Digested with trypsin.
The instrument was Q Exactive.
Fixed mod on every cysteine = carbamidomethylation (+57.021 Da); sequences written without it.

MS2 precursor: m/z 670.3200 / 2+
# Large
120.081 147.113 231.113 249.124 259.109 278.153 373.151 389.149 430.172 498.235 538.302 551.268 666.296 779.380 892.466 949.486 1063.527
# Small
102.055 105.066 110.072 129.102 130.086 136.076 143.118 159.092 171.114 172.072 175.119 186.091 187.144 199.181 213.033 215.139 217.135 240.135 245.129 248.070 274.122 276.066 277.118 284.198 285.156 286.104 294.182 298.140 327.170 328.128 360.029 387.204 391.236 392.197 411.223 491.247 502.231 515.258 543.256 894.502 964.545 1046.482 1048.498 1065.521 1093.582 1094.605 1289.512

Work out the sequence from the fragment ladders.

At charge 2+, a precursor m/z of 670.3200 gives a neutral mass of 1338.625 Da.

The y-ion series, read from the C-terminus, with a start of 19.018 (water plus a proton):
y1 147.113: +128.095 = K
y2 278.153: +131.040 = M
y3 391.236: +113.083 = L/I
y4 551.268: +160.032 = C(+57.02)
y5 666.296: +115.028 = D
y6 779.380: +113.084 = L/I
y7 892.466: +113.086 = L/I
y8 949.486: +57.020 = G
y9 1063.527: +114.041 = N
End of the y ladder to MH+: 276.11 = perhaps E + F (order unknown)

These steps get as far as [276.11]NGLLDCLMK, leaving the gaps open. L = Leu or Ile.

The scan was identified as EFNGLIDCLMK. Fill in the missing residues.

EF weighs 276.111, for the gap of 276.11.
Total: 1338.631 Da calculated, 1338.625 Da from the precursor.

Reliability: secure, 99%
Ion assignments:
ion	m/z
a1	102.055
Imm-F	120.081
y1-H2O	129.102
y1-NH3	130.086
GL-CO internal	143.118
y1	147.113
GL internal	171.114
NG internal	172.072
DC-CO internal	248.070
a2	249.124
b2-H2O	259.109
CL internal	274.122
DC internal	276.066
b2	277.118
y2	278.153
GLI internal	284.198
NGL internal	285.156
b3-H2O	373.151
IDC internal	389.149
y3	391.236
b4-H2O	430.172
LIDC internal	502.231
b5-H2O	543.256
y4	551.268
y5	666.296
y6	779.380
y7	892.466
y8	949.486
y9	1063.527